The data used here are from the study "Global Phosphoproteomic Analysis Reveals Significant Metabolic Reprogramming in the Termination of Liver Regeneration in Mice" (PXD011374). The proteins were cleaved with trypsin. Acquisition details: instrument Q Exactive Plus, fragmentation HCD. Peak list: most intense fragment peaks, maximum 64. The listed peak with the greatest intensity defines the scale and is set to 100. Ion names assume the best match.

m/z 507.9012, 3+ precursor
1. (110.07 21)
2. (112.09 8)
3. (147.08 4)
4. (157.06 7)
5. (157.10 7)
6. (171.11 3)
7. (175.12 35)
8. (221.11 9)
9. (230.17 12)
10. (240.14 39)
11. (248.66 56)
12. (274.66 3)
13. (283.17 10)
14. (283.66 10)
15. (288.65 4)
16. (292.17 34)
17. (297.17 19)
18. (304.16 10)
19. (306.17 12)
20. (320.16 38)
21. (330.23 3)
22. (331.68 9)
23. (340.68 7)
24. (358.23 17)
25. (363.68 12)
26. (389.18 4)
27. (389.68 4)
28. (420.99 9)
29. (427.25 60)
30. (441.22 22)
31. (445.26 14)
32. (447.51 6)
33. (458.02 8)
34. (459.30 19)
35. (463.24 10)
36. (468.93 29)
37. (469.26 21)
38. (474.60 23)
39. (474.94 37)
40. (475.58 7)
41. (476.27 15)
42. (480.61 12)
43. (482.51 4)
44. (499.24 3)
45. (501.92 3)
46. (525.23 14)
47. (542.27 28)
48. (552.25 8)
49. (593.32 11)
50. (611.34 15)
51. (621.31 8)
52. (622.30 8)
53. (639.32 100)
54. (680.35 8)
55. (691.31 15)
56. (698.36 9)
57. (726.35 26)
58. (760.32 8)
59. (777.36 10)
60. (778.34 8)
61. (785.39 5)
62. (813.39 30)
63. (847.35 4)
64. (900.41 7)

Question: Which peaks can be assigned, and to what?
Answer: 175.12: y1 +R, 304.16: y2 +E, 441.22: y3 +H, 221.11: y3^2, 542.27: y4 +T, 639.32: y5 +P, 320.16: y5^2, 726.35: y6 +S, 363.68: y6^2, 813.39: y7 +S, 499.24: y9^2 +PS, 358.23: b1 +(+229.16)-Q, 525.23: b2 +S(+79.97), 621.31: y5-18, 622.30: y5-17, 427.25: b2-98, 611.34: b4-98, 691.31: b4-18, 698.36: b5-98, 778.34: b5-18, 785.39: b6-98, 330.23: a1, 110.07: imm H, 112.09: imm R-17, 230.17: tag ion

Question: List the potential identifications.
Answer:
1. (+229.16)-QS(+79.97)PSSSPTHER: 0.99

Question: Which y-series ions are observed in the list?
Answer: y1, y2, y3, y4, y5, y6, y7 and y9.

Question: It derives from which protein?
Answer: Choline-phosphate cytidylyltransferase A (Pcyt1a, P49586), residues 318 to 328.